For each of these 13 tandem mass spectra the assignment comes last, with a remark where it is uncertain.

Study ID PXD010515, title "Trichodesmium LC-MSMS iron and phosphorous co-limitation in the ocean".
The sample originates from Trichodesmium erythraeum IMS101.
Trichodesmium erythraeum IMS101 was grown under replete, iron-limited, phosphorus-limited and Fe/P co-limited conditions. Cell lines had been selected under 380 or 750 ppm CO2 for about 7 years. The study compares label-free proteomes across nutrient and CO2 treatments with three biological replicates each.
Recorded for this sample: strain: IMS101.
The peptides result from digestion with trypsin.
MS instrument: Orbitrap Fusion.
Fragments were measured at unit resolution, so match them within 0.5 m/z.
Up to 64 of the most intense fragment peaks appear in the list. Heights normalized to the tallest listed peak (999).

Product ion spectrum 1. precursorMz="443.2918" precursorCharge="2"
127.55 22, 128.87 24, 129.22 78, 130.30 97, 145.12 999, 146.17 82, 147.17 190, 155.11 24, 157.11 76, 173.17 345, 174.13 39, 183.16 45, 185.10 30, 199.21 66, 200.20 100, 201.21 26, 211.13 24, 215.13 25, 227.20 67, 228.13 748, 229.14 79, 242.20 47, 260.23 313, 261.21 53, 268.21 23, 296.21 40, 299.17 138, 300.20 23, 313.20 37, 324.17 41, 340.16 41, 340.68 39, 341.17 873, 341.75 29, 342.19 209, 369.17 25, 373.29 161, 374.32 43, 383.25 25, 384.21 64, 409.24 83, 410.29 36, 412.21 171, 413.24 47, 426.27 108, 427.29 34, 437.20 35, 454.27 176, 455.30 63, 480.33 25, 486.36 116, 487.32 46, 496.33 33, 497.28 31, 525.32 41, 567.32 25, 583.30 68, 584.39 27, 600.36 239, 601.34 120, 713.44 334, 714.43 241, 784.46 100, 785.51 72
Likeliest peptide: TALNLILK, probability 99%
Formula: C41H76N10O11
Bond coverage: 7 of 7
Protein match: Aminopeptidase N (Tery_0295, Q119P9)
Location: 728-735
Peak labels: 145.12 is a2 | 173.17 is b2 | 713.44 is y6 | 260.23 is y2 | 600.36 is y5 | 147.17 is y1 | 373.29 is y3 | 601.34 is y5 M+1 | 486.36 is y4 | 784.46 is y7 | 242.20 is y2-H2O | 487.32 is y4 M+1 | 374.32 is y3 M+1 | 496.33 is b5-NH3 | 383.25 is b4-NH3 | 155.11 is b2-H2O | 268.21 is b3-H2O

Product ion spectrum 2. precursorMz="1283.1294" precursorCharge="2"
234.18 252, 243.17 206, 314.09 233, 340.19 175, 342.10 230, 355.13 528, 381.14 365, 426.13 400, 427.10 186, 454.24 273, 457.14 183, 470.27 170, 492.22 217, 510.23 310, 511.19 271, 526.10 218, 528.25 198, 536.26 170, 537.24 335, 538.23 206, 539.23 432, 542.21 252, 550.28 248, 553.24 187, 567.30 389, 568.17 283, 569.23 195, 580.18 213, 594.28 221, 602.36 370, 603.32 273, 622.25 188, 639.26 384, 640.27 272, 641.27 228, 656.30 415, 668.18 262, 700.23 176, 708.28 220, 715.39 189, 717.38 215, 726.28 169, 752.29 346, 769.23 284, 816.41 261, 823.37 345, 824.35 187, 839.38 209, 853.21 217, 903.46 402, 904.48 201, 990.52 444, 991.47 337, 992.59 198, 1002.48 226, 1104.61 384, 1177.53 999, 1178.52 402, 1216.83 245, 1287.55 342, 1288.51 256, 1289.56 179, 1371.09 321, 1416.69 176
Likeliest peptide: IADAGGGNLSYIQQPEQAIEEFSK, probability 90%
Formula: C112H173N29O40
Bond coverage: 10 of 23
Protein match: von Willebrand factor, type A (Tery_1244, Q116I2)
Location: 187-210
Peak labels: 1177.53 is y10 | 656.30 is b8 | 1178.52 is y10 M+1 | 639.26 is y5 | 381.14 is y3 | 752.29 is y6 or b9-NH3 | 823.37 is y7 | 1287.55 is y11-H2O | 510.23 is y4 | 769.23 is b9 | 1288.51 is y11-H2O M+1 | 542.21 is b7 | 234.18 is y2 | 1002.48 is b11-NH3 | 492.22 is y4-H2O | 717.38 is y12^2 | 839.38 is b10-NH3 | 622.25 is y5-NH3 | 824.35 is y7 M+1 | 457.14 is a6

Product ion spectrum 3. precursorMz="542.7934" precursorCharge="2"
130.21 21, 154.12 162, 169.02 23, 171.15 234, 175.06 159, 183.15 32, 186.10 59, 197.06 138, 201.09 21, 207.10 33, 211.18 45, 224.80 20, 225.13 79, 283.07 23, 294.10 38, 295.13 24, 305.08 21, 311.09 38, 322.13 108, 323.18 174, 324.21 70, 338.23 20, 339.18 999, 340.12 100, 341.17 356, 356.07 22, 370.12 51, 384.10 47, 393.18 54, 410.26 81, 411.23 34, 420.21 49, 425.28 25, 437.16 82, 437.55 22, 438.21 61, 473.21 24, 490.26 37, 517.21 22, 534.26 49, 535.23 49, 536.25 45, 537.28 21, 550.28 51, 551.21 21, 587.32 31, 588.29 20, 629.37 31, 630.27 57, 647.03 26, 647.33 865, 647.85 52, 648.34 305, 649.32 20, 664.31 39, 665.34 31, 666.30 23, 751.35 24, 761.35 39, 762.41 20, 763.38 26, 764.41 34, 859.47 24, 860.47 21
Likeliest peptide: (pyro)-QLNVPLFDR, probability 99%
Formula: C50H77N13O14
Bond coverage: 6 of 8
Protein match: Transcriptional regulator, LysR family (Tery_2009, Q113R7)
Location: 47-55
Peak labels: 339.18 is b3 | 647.33 is y5 | 175.06 is y1 | 197.06 is a2 | 322.13 is b3-NH3 | 437.16 is y3 | 410.26 is a4 | 225.13 is b2 | 550.28 is y4 | 535.23 is b5 | 311.09 is a3 | 207.10 is b2-H2O | 629.37 is y5-H2O | 517.21 is b5-H2O | 551.21 is y4 M+1

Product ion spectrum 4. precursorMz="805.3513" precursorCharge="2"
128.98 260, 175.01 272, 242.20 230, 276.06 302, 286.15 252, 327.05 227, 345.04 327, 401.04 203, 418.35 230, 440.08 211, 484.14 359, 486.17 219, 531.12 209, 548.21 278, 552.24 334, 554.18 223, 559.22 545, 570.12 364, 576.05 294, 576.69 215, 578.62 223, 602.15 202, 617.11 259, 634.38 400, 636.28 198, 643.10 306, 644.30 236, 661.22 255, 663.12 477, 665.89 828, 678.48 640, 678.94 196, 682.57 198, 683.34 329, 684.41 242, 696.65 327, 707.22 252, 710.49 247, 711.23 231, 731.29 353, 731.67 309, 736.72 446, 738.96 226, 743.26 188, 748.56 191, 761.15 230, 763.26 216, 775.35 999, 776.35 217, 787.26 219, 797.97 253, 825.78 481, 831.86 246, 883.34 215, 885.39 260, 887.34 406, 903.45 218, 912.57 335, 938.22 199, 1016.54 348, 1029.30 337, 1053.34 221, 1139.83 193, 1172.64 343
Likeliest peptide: DC(cam)C(cam)SALQSEGIVDR, probability 90%
Formula: C62H104N20O26S2
Bond coverage: 6 of 13
Protein match: Glycosyl transferase, family 2 (Tery_2525, Q111U4)
Location: 65-78
Peak labels: 775.35 is y7 | 559.22 is y5 | 1016.54 is y9 | 276.06 is b2 | 576.05 is b5-H2O | 175.01 is y1 | 885.39 is y8-H2O | 707.22 is b6 | 903.45 is y8 | 776.35 is y7 M+1

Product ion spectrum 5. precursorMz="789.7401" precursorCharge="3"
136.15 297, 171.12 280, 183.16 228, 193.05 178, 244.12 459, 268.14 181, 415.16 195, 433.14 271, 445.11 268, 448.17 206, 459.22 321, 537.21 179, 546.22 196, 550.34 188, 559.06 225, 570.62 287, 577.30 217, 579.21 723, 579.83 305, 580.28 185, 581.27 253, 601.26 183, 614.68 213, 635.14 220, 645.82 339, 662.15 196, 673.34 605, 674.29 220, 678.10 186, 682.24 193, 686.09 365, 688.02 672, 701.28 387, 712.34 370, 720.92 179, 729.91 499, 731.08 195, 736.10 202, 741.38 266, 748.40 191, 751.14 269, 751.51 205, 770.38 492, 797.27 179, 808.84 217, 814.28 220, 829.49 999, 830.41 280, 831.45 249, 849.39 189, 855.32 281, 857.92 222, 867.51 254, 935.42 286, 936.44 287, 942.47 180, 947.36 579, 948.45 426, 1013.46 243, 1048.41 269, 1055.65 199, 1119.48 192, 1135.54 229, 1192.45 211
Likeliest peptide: RSGGSAANSM(ox)IALAQSGGTGIFVAK, probability 90%
Formula: C99H167N31O34S
Bond coverage: 11 of 24
Protein match: PfkB (Tery_3284, Q10ZC8)
Location: 63-87
Peak labels: 673.34 is a8 | 770.38 is b9-H2O | 244.12 is b2 | 701.28 is b8 | 936.44 is y10 | 935.42 is b10 | 1048.41 is b11 | 445.11 is b5 | 867.51 is b19^2 | 1135.54 is y12 | 577.30 is y5 | 1119.48 is b12 | 849.39 is y9

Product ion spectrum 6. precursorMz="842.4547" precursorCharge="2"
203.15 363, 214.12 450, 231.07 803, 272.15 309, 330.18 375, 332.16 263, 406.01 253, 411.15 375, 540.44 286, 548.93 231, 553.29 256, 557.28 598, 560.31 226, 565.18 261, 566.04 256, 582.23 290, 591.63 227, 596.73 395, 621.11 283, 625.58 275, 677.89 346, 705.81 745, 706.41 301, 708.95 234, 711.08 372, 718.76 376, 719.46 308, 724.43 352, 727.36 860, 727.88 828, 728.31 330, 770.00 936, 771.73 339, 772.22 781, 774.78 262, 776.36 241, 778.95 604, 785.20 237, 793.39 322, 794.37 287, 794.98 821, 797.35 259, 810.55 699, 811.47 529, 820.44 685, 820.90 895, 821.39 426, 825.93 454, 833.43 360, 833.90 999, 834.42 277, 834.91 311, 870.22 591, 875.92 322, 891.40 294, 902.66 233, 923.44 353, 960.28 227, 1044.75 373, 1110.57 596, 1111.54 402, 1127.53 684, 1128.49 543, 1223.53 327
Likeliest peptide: TEVNLSTESPVVRPR, probability 90%
Formula: C71H122N22O25
Bond coverage: 6 of 14
Protein match: Delta-aminolevulinic acid dehydratase (Tery_4608, Q10VZ2)
Location: 2-16
Peak labels: 727.36 is y13^2 or b7-H2O | 231.07 is b2 | 810.55 is y7 | 1127.53 is y10 | 557.28 is b5 | 1128.49 is y10 M+1 | 330.18 is b3 | 203.15 is a2 | 833.43 is parent-H2O^2 | 677.89 is y12^2 | 272.15 is y2 | 621.11 is y11^2 | 406.01 is y7^2

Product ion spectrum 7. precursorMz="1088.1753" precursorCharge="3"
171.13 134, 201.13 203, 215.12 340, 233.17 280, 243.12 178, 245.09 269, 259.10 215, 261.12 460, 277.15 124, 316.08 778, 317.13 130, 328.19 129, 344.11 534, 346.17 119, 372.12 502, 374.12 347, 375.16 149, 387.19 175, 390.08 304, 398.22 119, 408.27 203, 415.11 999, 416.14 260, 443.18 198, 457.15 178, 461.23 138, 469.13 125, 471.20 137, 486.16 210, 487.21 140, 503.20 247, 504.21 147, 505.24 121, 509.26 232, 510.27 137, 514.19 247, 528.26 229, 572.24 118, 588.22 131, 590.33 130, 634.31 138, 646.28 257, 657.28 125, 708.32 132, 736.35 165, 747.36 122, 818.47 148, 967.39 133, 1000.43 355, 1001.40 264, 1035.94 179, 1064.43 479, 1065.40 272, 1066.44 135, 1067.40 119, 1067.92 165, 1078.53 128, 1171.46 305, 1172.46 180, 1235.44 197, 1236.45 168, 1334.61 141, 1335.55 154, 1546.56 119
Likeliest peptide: VDEAVLEEMLPYLSQFYGNPSSM(ox)HTFGGK, probability 90%
Formula: C146H216N34O47S2
Bond coverage: 11 of 28
Protein match: Cysteine desulfurase (Tery_4134, Q10X82)
Location: 15-43
Peak labels: 415.11 is b4 | 316.08 is a3 | 344.11 is b3 | 1064.43 is y10 | 261.12 is y3 | 215.12 is b2 | 390.08 is y4-H2O | 1065.40 is y10 M+1 | 416.14 is b4 M+1 | 646.28 is y6 | 514.19 is b5 | 509.26 is y5 | 408.27 is y4 | 1235.44 is y12 or b22^2 | 243.12 is y3-H2O | 387.19 is a4 | 1067.92 is y19^2 | 967.39 is y9

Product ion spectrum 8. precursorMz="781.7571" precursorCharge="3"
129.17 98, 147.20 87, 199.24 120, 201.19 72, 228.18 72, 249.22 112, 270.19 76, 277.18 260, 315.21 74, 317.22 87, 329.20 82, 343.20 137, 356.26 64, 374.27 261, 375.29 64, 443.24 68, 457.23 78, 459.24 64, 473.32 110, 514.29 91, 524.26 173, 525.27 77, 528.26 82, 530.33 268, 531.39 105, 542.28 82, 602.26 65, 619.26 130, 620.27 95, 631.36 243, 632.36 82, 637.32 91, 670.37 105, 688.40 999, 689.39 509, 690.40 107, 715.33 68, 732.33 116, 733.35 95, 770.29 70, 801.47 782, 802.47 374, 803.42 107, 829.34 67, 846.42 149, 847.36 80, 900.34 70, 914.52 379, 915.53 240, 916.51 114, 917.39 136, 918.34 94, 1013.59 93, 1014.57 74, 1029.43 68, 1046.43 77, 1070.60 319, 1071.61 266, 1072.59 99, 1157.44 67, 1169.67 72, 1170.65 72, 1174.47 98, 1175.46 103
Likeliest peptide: FEINDLNAEQVGVIIGTGVGGIK, probability 99%
Formula: C104H171N27O34
Bond coverage: 18 of 22
Protein match: 3-oxoacyl-[acyl-carrier-protein] synthase 2 (Tery_0451, Q119B4)
Location: 94-116
Peak labels: 688.40 is y8 | 801.47 is y9 | 689.39 is y8 M+1 | 914.52 is y10 | 802.47 is y9 M+1 | 1070.60 is y12 | 530.33 is y6 | 1071.61 is y12 M+1 | 374.27 is y4 | 277.18 is b2 | 631.36 is y7 | 915.53 is y10 M+1 | 846.42 is b7 | 917.39 is b8 | 619.26 is b5 | 732.33 is b6 | 473.32 is y5 | 531.39 is y6 M+1 | 670.37 is y8-H2O | 129.17 is y1-H2O | 1174.47 is b10 | 918.34 is b8 M+1 | 1013.59 is y11 | 637.32 is b11^2 | 147.20 is y1 | 317.22 is y3 | 632.36 is y7 M+1 | 847.36 is b7 M+1 | 1046.43 is b9 | 1014.57 is y11 M+1 | 1169.67 is y13 | 900.34 is b8-NH3 | 1029.43 is b9-NH3 | 829.34 is b7-NH3 | 1157.44 is b10-NH3 | 602.26 is b5-NH3 | 459.24 is b8^2 | 356.26 is y4-H2O | 375.29 is y4 M+1

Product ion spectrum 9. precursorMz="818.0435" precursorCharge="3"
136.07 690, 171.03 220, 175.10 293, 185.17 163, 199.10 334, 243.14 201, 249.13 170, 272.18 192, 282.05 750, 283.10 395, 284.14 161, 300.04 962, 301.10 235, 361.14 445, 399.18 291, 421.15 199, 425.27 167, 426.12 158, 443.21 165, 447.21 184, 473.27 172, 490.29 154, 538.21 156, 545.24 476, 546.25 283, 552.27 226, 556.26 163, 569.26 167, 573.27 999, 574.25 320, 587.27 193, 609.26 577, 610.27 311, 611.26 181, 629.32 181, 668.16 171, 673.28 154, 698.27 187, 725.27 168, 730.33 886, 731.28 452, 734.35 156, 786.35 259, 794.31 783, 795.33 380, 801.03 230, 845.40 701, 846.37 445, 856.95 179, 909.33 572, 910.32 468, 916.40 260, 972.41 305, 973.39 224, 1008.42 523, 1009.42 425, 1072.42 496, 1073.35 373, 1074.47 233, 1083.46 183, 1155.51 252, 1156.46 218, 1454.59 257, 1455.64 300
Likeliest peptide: DTTVGLEFAPTTFYDGQGMM(ox)VR, probability 75%; alternatively DTTVGLEFAPTTFYDGQGM(ox)MVR, probability 10%
Same sequence; the site is what is uncertain.
Protein match: Extracellular solute-binding protein, family 3 (Tery_1998, Q113S7)
Location: 114-135
Peak labels under the best match: 300.04 is b3-H2O | 794.31 is y7 | 845.40 is b8-H2O | 136.07 is Y immonium | 609.26 is y5 | 909.33 is y8 | 1072.42 is y9 | 846.37 is b8-H2O M+1 | 1073.35 is y9 M+1 | 199.10 is b2-H2O | 175.10 is y1 | 399.18 is b4-H2O | 916.40 is b9-H2O | 786.35 is y14-H2O^2 | 552.27 is y4 | 421.15 is y3 | 587.27 is b6 | 698.27 is b7-H2O | 569.26 is b6-H2O

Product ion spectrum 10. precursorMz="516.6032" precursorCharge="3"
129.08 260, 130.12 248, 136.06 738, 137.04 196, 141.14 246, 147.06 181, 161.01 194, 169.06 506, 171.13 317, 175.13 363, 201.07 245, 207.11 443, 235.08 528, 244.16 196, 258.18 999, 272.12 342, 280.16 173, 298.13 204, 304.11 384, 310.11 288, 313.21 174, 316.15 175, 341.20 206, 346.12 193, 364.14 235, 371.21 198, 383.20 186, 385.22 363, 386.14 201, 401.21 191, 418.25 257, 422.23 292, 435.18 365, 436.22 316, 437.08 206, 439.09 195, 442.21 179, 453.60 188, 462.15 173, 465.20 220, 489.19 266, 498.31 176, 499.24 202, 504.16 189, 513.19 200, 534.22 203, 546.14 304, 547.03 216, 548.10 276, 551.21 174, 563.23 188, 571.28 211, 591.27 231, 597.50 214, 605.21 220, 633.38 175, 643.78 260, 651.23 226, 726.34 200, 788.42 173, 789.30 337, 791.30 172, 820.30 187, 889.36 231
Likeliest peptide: YAEAVGLTTLAAEPAA, probability 90%
Formula: C69H110N16O24
Bond coverage: 8 of 15
Protein match: Gas vesicle protein A (gvpA, Q112M7)
Location: 57-72
Peak labels: 258.18 is y3 | 136.06 is Y immonium | 235.08 is b2 | 207.11 is a2 | 435.18 is b4 | 546.14 is b11^2 | 364.14 is b3 | 591.27 is b6 | 534.22 is b5 | 161.01 is y2 | 346.12 is b3-H2O

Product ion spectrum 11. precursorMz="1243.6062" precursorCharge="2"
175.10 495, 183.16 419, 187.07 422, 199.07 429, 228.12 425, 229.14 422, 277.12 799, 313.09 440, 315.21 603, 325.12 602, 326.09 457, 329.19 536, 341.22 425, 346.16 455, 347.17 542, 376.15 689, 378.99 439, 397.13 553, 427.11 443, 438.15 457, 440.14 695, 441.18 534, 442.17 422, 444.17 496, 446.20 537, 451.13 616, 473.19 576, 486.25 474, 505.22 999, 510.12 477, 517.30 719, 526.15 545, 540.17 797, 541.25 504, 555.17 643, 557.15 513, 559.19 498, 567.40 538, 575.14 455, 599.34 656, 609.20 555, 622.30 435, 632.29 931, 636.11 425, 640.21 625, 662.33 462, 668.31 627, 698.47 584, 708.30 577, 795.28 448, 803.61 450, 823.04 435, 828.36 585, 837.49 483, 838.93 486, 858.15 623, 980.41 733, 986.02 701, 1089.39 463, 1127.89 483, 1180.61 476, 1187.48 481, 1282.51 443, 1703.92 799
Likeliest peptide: DLM(ox)EYDPINLSSIEFASVVAEK, probability 90%
Formula: C110H172N24O39S
Bond coverage: 7 of 21
Protein match: protein O-GlcNAc transferase (Tery_2387, Q112G9)
Location: 170-191
Peak labels: 505.22 is b4 | 632.29 is y6 | 1703.92 is y16 | 376.15 is b3 | 668.31 is b5 | 347.17 is y3 | 446.20 is y4

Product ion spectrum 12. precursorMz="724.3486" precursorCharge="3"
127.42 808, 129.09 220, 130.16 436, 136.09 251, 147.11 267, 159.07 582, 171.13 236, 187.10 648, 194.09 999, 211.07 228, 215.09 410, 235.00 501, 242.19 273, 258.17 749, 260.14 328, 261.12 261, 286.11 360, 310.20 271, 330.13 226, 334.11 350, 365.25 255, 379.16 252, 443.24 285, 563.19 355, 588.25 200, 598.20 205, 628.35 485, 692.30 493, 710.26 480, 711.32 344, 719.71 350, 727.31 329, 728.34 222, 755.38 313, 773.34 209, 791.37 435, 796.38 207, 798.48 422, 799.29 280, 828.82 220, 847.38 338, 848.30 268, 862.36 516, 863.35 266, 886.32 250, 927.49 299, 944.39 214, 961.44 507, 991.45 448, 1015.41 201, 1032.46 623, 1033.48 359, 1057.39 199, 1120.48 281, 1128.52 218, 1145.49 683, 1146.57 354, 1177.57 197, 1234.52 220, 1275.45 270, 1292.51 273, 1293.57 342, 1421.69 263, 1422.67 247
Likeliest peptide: VWSM(ox)VMEFLANHSFSELK, probability 75%; alternatively VWSMVM(ox)EFLANHSFSELK, probability 25%
Same sequence; the site is what is uncertain.
Protein match: Leucine--tRNA ligase (leuS, Q114V5)
Location: 668-685
Peak labels under the best match: 258.17 is a2 | 1145.49 is y10 | 1032.46 is y9 | 159.07 is W immonium | 961.44 is y8 | 710.26 is y6 | 286.11 is b2 | 1033.48 is y9 M+1 | 1146.57 is y10 M+1 | 847.38 is y7 | 260.14 is y2 | 242.19 is y2-H2O | 1292.51 is y11 | 310.20 is b5^2 | 147.11 is y1 | 1421.69 is y12 | 1422.67 is y12 M+1 | 129.09 is y1-H2O | 1128.52 is y10-NH3 | 944.39 is y8-NH3 | 1015.41 is y9-NH3

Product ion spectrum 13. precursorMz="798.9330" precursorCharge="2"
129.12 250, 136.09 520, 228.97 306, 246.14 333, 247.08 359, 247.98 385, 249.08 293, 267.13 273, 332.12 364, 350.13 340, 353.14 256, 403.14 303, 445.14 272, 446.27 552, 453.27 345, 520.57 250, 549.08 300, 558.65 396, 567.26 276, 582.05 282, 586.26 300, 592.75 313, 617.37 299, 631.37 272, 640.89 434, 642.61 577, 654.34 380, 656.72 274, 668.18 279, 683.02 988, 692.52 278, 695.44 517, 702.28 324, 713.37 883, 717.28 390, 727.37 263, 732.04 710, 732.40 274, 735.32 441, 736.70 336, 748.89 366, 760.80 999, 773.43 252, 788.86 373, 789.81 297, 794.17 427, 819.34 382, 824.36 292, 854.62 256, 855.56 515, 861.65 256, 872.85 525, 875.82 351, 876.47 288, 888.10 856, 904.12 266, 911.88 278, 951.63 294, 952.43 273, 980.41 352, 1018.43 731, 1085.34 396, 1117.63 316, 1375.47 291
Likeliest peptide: QHTLVAASTLEAEVK, probability 99%
Formula: C69H117N19O24
Bond coverage: 5 of 14
Protein match: Large ribosomal subunit protein uL18 (rplR, Q110C2)
Location: 48-62
Peak labels: 1018.43 is y10 | 446.27 is y4 | 350.13 is b3-NH3 | 246.14 is y2 | 1117.63 is y11 | 876.47 is y8 | 129.12 is y1-H2O